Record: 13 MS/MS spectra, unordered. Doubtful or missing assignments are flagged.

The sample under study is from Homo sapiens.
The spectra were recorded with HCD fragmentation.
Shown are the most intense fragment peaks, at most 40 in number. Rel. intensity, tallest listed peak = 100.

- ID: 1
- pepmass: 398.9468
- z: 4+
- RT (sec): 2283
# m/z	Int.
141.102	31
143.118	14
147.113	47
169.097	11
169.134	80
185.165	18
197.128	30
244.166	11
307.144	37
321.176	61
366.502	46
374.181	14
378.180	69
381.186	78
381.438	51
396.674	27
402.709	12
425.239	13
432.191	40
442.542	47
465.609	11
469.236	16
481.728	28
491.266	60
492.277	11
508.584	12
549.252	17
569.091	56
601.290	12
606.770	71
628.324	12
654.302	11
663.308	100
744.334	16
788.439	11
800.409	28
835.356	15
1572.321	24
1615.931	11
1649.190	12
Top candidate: APVLDC(+57.02)HTAHIAC(+57.02)K [confident, 99%]
Peaks accounted for:
147.113: y1
307.144: y2
378.180: y3
491.266: y4
628.324: y5
800.409: y7
469.236: y8^2+
549.252: y9^2+
366.502: y9^3+
606.770: y10^2+
663.308: y11^2+
442.542: y11^3+
381.186: y13^4+
169.097: b2
654.302: y11-H2O^2+
141.102: a2
169.134: internal-PV-CO
197.128: internal-PV
425.239: internal-PVLD
381.438: y13^4+ M+1

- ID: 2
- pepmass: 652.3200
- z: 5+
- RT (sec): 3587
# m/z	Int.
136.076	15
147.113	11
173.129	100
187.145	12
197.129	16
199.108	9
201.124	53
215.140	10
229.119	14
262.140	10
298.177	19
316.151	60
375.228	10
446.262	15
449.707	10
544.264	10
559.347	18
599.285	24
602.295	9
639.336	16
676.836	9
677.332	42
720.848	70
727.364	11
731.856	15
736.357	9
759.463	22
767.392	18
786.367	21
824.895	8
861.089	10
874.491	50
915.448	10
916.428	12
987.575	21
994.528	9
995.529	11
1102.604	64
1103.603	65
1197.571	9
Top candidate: (+43.01)-QTHVSDTSVVLSMDNNRNLDLDSIIAEVK at M+1 [doubtful, 25%]; or (+43.01)-QTHVSDTSVVLSMDNN(+0.98)RNLDLDSIIAEVK [doubtful, 25%]; or (+43.01)-QTHVSDTSVVLSMDN(+0.98)NRNLDLDSIIAEVK [doubtful, 20%]; or (+43.01)-QTHVSDTSVVLSMDNNRN(+0.98)LDLDSIIAEVK [doubtful, 15%]
Peaks accounted for for the leading candidate:
147.113: y1
375.228: y3
446.262: y4
559.347: y5
759.463: y7
874.491: y8
987.575: y9
1102.604: y10
316.151: internal-LDS
1103.603: y10 M+1

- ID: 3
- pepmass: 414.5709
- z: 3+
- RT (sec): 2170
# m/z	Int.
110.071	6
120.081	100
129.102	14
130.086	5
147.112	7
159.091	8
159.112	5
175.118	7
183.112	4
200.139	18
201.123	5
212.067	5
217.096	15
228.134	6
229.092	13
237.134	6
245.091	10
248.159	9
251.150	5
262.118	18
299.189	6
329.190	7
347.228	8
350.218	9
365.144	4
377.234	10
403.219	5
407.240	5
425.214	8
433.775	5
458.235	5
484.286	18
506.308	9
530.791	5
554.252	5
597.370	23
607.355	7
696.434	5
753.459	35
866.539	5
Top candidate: FNNLGVLHVTK [confident, 99%]
Peaks accounted for:
147.112: y1
248.159: y2
347.228: y3
484.286: y4
597.370: y5
299.189: y5^2+
696.434: y6
753.459: y7
377.234: y7^2+
866.539: y8
433.775: y8^2+
262.118: b2
129.102: y1-H2O
130.086: y1-NH3
245.091: b2-NH3
183.112: internal-VT-H2O
200.139: internal-NL-CO
201.123: internal-VT
228.134: internal-NL
229.092: internal-NN
237.134: internal-HV
251.150: internal-LH
350.218: internal-VLH
407.240: internal-GVLH
110.071: imm. H
120.081: imm. F

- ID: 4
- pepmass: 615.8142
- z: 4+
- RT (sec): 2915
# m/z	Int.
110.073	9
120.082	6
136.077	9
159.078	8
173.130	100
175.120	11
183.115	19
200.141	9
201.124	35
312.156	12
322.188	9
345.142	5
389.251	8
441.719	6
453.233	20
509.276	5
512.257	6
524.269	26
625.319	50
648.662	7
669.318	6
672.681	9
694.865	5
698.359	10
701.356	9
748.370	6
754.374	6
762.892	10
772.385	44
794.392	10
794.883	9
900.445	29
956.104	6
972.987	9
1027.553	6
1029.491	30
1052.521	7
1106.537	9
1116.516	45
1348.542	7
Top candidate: (+43.01)-NTAIQ(+0.98)ELFKRVSEQFTAMFR [tentative, 50%]; or (+43.01)-N(+0.98)TAIQELFKRVSEQFTAMFR [doubtful, 25%]; or (+43.01)-NTAIQELFKRVSEQFTAMFR at M+1 [doubtful, 10%]
Peaks accounted for for the leading candidate:
175.120: y1
322.188: y2
453.233: y3
524.269: y4
625.319: y5
772.385: y6
900.445: y7
1029.491: y8
1116.516: y9
754.374: y6-H2O
441.719: y7-H2O^2+
345.142: internal-SEQ
120.082: imm. F

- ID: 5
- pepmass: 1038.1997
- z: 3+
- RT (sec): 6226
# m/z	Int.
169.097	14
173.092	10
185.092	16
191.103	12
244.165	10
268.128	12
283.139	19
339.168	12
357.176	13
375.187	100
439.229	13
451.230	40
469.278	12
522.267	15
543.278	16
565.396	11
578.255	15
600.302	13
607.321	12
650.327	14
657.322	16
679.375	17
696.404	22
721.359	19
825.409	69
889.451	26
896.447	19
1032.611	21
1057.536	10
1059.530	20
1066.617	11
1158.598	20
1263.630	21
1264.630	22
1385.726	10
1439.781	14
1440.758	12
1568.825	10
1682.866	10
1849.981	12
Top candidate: ALANVNIGSLIC(+57.02)NVGAGGPAPAAGAAPAGGPAPSTA [fairly confident, 90%]
Peaks accounted for:
191.103: y2
375.187: y4
543.278: y6
600.302: y7
657.322: y8
825.409: y10
896.447: y11
1263.630: y16
469.278: b5
696.404: b7
1066.617: b11
1439.781: b14
1849.981: b20
173.092: y2-H2O
357.176: y4-H2O
679.375: b7-NH3
169.097: internal-PA
185.092: internal-PS
283.139: internal-AGGP
439.229: internal-PAAGAA
451.230: internal-PAGGPA
1264.630: y16 M+1

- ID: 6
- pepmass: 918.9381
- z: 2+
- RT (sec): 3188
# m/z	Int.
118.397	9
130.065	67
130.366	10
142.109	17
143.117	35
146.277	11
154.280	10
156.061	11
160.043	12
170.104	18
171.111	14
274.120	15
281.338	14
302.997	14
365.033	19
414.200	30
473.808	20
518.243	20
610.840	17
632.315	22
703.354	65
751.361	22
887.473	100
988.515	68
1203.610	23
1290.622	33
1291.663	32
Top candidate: (+43.01)-VC(+57.02)MLSNTTAIAEAWAR [fairly confident, 90%]
Peaks accounted for:
632.315: y5
703.354: y6
887.473: y8
988.515: y9
1203.610: y11

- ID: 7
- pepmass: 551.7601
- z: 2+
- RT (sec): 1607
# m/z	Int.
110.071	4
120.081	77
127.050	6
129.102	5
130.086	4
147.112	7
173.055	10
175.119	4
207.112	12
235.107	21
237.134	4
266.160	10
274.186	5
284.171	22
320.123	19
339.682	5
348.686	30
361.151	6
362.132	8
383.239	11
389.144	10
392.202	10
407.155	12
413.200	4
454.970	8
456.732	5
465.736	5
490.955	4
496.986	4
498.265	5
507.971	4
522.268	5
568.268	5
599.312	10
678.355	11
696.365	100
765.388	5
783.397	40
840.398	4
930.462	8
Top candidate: GDFSPTDVHK [confident, 99%]
Peaks accounted for:
147.112: y1
284.171: y2
383.239: y3
498.265: y4
599.312: y5
696.365: y6
348.686: y6^2+
783.397: y7
392.202: y7^2+
930.462: y8
465.736: y8^2+
173.055: b2
320.123: b3
407.155: b4
129.102: y1-H2O
130.086: y1-NH3
266.160: y2-H2O
678.355: y6-H2O
339.682: y6-H2O^2+
765.388: y7-H2O
456.732: y8-H2O^2+
389.144: b4-H2O
207.112: internal-FS-CO
235.107: internal-FS
237.134: internal-VH
413.200: internal-PTDV
110.071: imm. H
120.081: imm. F

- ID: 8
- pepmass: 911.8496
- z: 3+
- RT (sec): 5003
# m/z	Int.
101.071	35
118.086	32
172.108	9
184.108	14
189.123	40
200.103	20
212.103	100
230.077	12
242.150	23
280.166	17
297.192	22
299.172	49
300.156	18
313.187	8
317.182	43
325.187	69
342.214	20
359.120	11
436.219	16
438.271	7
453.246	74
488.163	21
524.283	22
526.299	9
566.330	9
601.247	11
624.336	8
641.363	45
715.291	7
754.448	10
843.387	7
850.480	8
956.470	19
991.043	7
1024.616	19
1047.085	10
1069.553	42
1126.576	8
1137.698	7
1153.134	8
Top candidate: NDEELNKLLGKVTIAQGGVLPNIQAV [confident, 99%]
Peaks accounted for:
118.086: y1
189.123: y2
317.182: y3
641.363: y6
754.448: y7
230.077: b2
359.120: b3
488.163: b4
601.247: b5
715.291: b6
843.387: b7
956.470: b8
1069.553: b9
1126.576: b10
1047.085: b20^2+
299.172: y3-H2O
300.156: y3-NH3
624.336: y6-NH3
313.187: internal-IAQ
325.187: internal-LPN
438.271: internal-LPNI
453.246: internal-PNIQ
524.283: internal-PNIQA
101.071: imm. Q

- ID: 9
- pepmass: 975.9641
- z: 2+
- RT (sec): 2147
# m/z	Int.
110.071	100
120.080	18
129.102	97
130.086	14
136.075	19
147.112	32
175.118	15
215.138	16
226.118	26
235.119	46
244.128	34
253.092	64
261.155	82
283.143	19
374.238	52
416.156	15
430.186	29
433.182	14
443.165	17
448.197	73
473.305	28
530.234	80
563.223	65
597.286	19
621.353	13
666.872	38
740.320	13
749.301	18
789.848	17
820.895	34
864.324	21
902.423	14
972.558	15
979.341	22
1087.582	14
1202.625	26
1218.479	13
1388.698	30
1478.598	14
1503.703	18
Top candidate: FYHDWN(+0.98)DKEIEVLNK [confident, 99%]
Peaks accounted for:
147.112: y1
261.155: y2
374.238: y3
473.305: y4
972.558: y8
1087.582: y9
1202.625: y10
1388.698: y11
1503.703: y12
820.895: y13^2+
902.423: y14^2+
448.197: b3
563.223: b4
749.301: b5
864.324: b6
979.341: b7
1478.598: b11
129.102: y1-H2O
130.086: y1-NH3
244.128: y2-NH3
430.186: b3-H2O
1218.479: b9-H2O
283.143: a2
253.092: internal-HD
416.156: internal-YHD
110.071: imm. H
120.080: imm. F
136.075: imm. Y

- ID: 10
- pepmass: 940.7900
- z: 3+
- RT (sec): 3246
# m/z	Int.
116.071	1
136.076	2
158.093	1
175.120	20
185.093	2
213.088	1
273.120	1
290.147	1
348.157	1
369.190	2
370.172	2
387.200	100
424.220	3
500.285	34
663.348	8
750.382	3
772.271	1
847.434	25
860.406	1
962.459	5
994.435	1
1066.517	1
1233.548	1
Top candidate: (+43.01)-GVKSEGEVARC(+57.02)KQLIC(+57.02)DPSYIPDR [fairly confident, 90%]
Peaks accounted for:
175.120: y1
290.147: y2
387.200: y3
500.285: y4
663.348: y5
750.382: y6
847.434: y7
424.220: y7^2+
962.459: y8
158.093: y1-NH3
273.120: y2-NH3
369.190: y3-H2O
370.172: y3-NH3
185.093: internal-PS
213.088: internal-DP
348.157: internal-PSY
136.076: imm. Y

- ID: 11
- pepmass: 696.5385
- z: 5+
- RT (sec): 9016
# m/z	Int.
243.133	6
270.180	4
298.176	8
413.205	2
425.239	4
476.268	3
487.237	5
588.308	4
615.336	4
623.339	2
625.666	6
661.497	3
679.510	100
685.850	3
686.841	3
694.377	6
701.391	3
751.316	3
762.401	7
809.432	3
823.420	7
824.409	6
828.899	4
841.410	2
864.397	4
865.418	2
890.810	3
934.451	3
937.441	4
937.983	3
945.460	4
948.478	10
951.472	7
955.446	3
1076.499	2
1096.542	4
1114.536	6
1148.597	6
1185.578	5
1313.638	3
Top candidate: RYLSEVASGDNKQTTVSNSQQAYQEAFEISK [fairly confident, 90%]
Peaks accounted for:
476.268: y4
623.339: y5
694.377: y6
823.420: y7
951.472: y8
1114.536: y9
1185.578: y10
1313.638: y11
934.451: y8-NH3

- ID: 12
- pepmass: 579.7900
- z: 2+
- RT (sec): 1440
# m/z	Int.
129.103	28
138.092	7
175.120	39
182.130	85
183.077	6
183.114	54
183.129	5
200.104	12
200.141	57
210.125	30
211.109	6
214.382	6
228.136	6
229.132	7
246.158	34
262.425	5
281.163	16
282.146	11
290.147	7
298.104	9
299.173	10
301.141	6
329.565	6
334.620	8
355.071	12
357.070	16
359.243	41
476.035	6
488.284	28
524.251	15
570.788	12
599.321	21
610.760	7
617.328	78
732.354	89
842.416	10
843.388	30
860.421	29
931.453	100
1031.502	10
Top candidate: QVAQDEEIAR [fairly confident, 90%]
Peaks accounted for:
175.120: y1
246.158: y2
359.243: y3
488.284: y4
617.328: y5
732.354: y6
860.421: y7
931.453: y8
228.136: b2
299.173: b3
229.132: y2-NH3
599.321: y5-H2O
843.388: y7-NH3
210.125: b2-H2O
211.109: b2-NH3
281.163: b3-H2O
282.146: b3-NH3
524.251: b5-H2O
200.141: a2
570.788: precursor-H2O^2+
200.104: internal-AQ

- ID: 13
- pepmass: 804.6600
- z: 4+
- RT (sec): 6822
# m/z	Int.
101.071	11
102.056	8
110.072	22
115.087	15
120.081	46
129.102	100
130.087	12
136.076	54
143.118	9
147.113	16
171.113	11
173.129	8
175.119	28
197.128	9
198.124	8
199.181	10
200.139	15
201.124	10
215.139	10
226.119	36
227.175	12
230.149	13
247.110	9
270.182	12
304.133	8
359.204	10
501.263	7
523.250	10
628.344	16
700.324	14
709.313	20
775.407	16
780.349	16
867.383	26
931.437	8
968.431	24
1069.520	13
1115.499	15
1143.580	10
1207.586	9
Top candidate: TKGLVLGIYSKEKEDDVPQFTSAGENFDK [fairly confident, 90%]
Peaks accounted for:
147.113: y1
523.250: y4
709.313: y6
780.349: y7
867.383: y8
968.431: y9
1115.499: y10
230.149: b2
129.102: y1-H2O
130.087: y1-NH3
270.182: internal-GLV
101.071: imm. Q
102.056: imm. E
120.081: imm. F
136.076: imm. Y